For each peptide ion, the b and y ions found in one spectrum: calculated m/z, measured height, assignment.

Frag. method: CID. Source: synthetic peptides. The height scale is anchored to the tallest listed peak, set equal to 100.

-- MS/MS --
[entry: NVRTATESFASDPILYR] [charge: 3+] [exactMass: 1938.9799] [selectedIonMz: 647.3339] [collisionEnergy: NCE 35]
M/Z	Abund	Ion
214.1186	2	b2+
226.1368	1	y3++
236.1373	1	b4++
282.6788	1	y4++
322.1797	1	b6++
331.2052	21	y5++
338.1823	15	y2+
370.2197	3	b3+
386.7010	2	b7++
388.7187	2	y6++
430.2170	6	b8++
432.2347	2	y7++
451.2664	12	y3+
467.7533	12	y8++
471.2674	1	b4+
503.7513	49	b9++
539.2698	77	b10++
541.2875	9	y9++
542.3045	8	b5+
564.3504	8	y4+
582.7858	41	b11++
584.8035	4	y10++
640.2993	14	b12++
643.3522	1	b6+
661.4032	100	y5+
688.8257	2	b13++
699.8486	1	y12++
735.3672	1	y13++
745.3677	11	b14++
772.3948	16	b7+
776.4301	35	y6+
785.8910	1	y14++
801.9097	33	b15++
859.4268	15	b8+
863.4622	80	y7+
883.4414	28	b16++
913.4758	1	y16++
934.4993	42	y8+
1006.4952	19	b9+
1077.5323	2	b10+
1081.5676	4	y9+
1164.5643	1	b11+
1168.5997	1	y10+
1279.5913	9	b12+
1376.6440	1	b13+
1489.7281	1	b14+

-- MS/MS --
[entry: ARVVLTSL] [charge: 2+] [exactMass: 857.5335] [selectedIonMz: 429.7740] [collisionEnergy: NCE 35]
M/Z	Abund	Ion
132.1019	14	y1+
219.1339	62	y2+
228.1455	4	b2+
270.1868	1	b5++
320.1816	43	y3+
327.2139	7	b3+
364.2267	32	b7++
394.2554	1	y7++
426.2823	1	b4+
433.2657	8	y4+
532.3341	3	y5+
539.3664	68	b5+
631.4025	4	y6+
640.4141	100	b6+
727.4461	76	b7+
787.5036	1	y7+

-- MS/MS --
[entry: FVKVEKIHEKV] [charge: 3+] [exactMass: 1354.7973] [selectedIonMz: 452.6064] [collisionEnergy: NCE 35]
M/Z	Abund	Ion
188.1155	1	y3++
188.1232	1	b3++
246.1812	4	y2+
247.1441	13	b2+
256.6450	9	y4++
313.1870	12	y5++
366.2262	2	b6++
375.2238	8	y3+
375.2391	8	b3+
377.2345	10	y6++
422.7682	7	b7++
441.7558	8	y7++
474.3075	4	b4+
491.2900	28	y8++
491.2976	28	b8++
512.2827	14	y4+
555.3375	100	y9++
555.8190	78	b9++
603.3501	6	b5+
604.8717	23	y10++
619.8664	40	b10++
625.3668	4	y5+
731.4450	4	b6+
753.4617	2	y6+
844.5291	2	b7+
882.5043	2	y7+
981.5728	2	y8+
981.5880	2	b8+
1110.6306	1	b9+

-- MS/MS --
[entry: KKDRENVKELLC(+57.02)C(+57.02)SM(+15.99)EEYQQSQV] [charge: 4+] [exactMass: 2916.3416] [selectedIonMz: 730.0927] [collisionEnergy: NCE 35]
M/Z	Abund	Ion
219.7941	1	b5+++
246.1448	2	y2+
257.1972	1	b2+
257.8084	1	b6+++
329.1876	1	b5++
333.1768	3	y3+
372.2242	1	b3+
376.5438	1	b9+++
386.2090	1	b6++
414.2385	1	b10+++
435.7432	1	b7++
451.9331	1	b11+++
461.2354	3	y4+
505.2767	1	b12+++
528.3253	1	b4+
558.6202	4	b13+++
564.3120	2	b9++
587.6309	4	b14+++
589.2940	4	y5+
620.8541	4	b10++
657.3679	7	b5+
677.3961	6	b11++
679.6569	7	b16+++
722.6711	21	b17+++
752.3574	3	y6+
757.4114	1	b12++
771.4108	2	b6+
777.0256	29	b18+++
819.7117	48	b19+++
837.4267	3	b13++
849.3822	1	y20+++
862.3979	100	b20+++
870.4792	2	b7+
880.9427	3	b14++
881.4000	3	y7+
887.7245	2	y21+++
891.4086	32	b21+++
930.4228	1	y22+++
954.4604	2	b15++
998.5742	2	b8+
1010.4425	2	y8+
1018.9818	2	b16++
1024.4421	1	y16++
1083.5031	2	b17++
1127.6167	1	b9+
1157.4779	3	y9+
1165.0347	1	b18++
1195.5190	1	y19++
1240.7008	1	b10+
1244.5100	1	y10+
1273.5696	1	y20++
1293.0933	1	b20++
1400.6385	1	b22++
1404.5406	1	y11+
1673.8462	1	b13+

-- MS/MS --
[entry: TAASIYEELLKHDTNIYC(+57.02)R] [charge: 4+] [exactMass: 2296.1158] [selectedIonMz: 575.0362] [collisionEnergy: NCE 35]
M/Z	Abund	Ion
168.0784	1	y2++
173.0921	27	b2+
175.1190	2	y1+
244.1292	10	b3+
249.6101	3	y3++
306.1521	2	y4++
331.1612	6	b4+
335.1496	3	y2+
360.1627	2	y8+++
363.1736	3	y5++
413.6974	6	y6++
440.5557	3	y10+++
444.2453	8	b5+
471.2109	2	y7++
478.2504	8	y11+++
491.2524	7	b13+++
498.2129	44	y3+
521.2646	9	y12+++
539.7404	23	y8++
562.9493	32	b15+++
564.2787	34	y13+++
600.6440	10	b16+++
607.3086	5	b6+
610.3321	4	b11++
611.2970	12	y4+
618.6332	75	y14+++
654.9984	6	b17+++
660.3299	30	y10++
678.8615	5	b12++
716.8719	13	y11++
725.3399	18	y5+
732.6967	100	y18+++
736.3512	17	b7+
736.3750	17	b13++
786.8989	3	b14++
826.3876	10	y6+
845.9145	9	y13++
865.3938	3	b8+
941.4146	2	y7+
981.9940	1	b17++
983.9882	1	y15++
1078.4735	2	y8+
1091.5619	1	b10+
1098.5414	1	y18++
1219.6569	1	b11+
1356.7158	1	b12+

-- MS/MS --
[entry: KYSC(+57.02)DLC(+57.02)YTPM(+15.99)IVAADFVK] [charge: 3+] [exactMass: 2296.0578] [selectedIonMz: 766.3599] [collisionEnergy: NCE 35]
M/Z	Abund	Ion
246.1812	2	y2+
290.1605	5	y5++
292.1656	2	b2+
375.2133	2	y7++
379.1976	2	b3+
384.1733	1	b6++
393.2496	5	y3+
431.7553	3	y8++
464.1886	3	b7++
505.2730	3	y9++
508.2766	11	y4+
539.2283	5	b4+
545.7203	4	b8++
553.7994	100	y10++
579.3137	17	y5+
596.2441	23	b9++
604.3232	17	y11++
644.7704	11	b10++
650.3508	30	y6+
654.2552	8	b5+
718.2881	16	b11++
749.4192	60	y7+
765.8702	1	y13++
774.8302	1	b12++
822.4122	7	y14++
824.3644	12	b13++
859.8830	6	b14++
862.5033	19	y8+
879.9257	4	y15++
927.3699	13	b7+
952.9150	6	b16++
959.9410	5	y16++
1003.4570	30	y17++
1009.5387	20	y9+
1026.4492	9	b17++
1075.9834	11	b18++
1084.9886	1	y18++
1090.4332	11	b8+
1106.5914	52	y10+
1191.4810	54	b9+
1207.6392	5	y11+
1288.5337	2	b10+
1435.5691	1	b11+
1530.7332	1	y13+
1548.6531	1	b12+